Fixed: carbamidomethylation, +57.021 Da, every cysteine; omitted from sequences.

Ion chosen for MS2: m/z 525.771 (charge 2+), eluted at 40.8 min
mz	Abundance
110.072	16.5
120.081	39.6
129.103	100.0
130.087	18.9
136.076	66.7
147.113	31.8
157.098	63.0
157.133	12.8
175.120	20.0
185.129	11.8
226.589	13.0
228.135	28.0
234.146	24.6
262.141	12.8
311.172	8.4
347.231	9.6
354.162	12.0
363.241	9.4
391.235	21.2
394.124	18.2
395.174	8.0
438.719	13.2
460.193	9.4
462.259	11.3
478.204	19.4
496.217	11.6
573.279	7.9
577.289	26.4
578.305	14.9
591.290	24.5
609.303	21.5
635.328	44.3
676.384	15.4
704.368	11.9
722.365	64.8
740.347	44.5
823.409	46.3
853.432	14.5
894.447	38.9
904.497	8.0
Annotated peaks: 175.120 -> y1 +R | 578.305 -> y5 | 635.328 -> y6 +G | 722.365 -> y7 +S | 823.409 -> y8 +T | 894.447 -> y9 +A | 157.098 -> b1 +[+43.0058]-L | 228.135 -> b2 +A | 438.719 -> y9-H2O 2+ | 311.172 -> b3-H2O | 129.103 -> a1 | 120.081 -> F immonium
Peptide: [+43.0058]-LATSGANFAR
P(correct): 0.85
Chemical formula: C44H71N15O15
Calculated mass: 1049.5254 Da
Share of listed intensity explained: 48%
Bonds covered: 6 of 9
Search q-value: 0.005
Protein match: Photosystem I reaction center subunit N, chloroplastic (PSAN, P49107)
Protein's organism: Arabidopsis thaliana
Observed mass: 1049.527 Da
Residues the ladder does not order: A6-A9

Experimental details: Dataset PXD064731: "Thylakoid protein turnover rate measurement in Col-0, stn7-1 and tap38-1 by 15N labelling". The sample under study is from Arabidopsis thaliana. Enzyme: trypsin. Fragmentation was carried out by HCD, with Orbitrap Exploris 240 as the instrument.